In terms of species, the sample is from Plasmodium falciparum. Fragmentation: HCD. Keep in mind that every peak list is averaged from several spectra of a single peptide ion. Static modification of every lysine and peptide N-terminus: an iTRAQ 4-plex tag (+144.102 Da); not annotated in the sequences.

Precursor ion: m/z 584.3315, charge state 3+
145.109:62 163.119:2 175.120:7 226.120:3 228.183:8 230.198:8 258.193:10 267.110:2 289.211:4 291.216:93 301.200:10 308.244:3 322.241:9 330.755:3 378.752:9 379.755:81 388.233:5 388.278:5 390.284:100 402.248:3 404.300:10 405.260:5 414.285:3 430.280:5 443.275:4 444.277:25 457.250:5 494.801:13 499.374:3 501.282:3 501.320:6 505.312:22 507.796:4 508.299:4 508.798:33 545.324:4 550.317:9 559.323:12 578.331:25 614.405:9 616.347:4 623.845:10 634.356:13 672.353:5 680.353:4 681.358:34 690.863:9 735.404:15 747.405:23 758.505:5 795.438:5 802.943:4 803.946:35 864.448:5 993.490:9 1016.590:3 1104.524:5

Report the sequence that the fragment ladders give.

From precursor m/z 584.3315 and charge 3+, the neutral mass comes to 1749.973 Da.

y ions read from the C-terminal end; the starting point is water plus a proton (19.018):
y1 291.216: +272.198 = K(+144.10)
y2 390.284: +99.068 = V
y3 505.312: +115.028 = D
y4 634.356: +129.044 = E
y5 735.404: +101.048 = T
y6 864.448: +129.044 = E
y7 993.490: +129.042 = E
Mass difference, last y ion to MH+: 757.49 = residues left unassigned

In the b series, reading runs from the N-terminus and begins at a proton (1.007):
b1 258.193: +257.186 = L/I with the terminal +144.10
b(n) 758.505: +500.312 = residues left unassigned
b(n) 1016.590: +258.085 = tentatively E + E

These steps get as far as L<gap 500.312>EETEDVK, leaving the gaps open. L = Leu or Ile.

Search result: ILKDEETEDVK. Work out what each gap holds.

LK[+144.1021]D accounts for the 500.312 gap (calc. 500.308).
The whole peptide comes to 1749.973 Da, against 1749.973 measured.

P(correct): 99%
Peak identities: 291.216 -> y1, 390.284 -> y2, 505.312 -> y3, 634.356 -> y4, 735.404 -> y5, 864.448 -> y6, 993.490 -> y7, 690.863 -> y9^2, 747.405 -> y10^2, 258.193 -> b1, 322.241 -> b3^2, 758.505 -> b4, 379.755 -> b4^2, 444.277 -> b5^2, 1016.590 -> b6, 508.798 -> b6^2, 559.323 -> b7^2, 623.845 -> b8^2, 681.358 -> b9^2, 616.347 -> y4-H2O, 550.317 -> b7-H2O^2, 672.353 -> b9-H2O^2, 230.198 -> a1, 578.331 -> parent-H2O^3, 388.233 -> int KD, 501.320 -> int LKD, 145.109 -> whole tag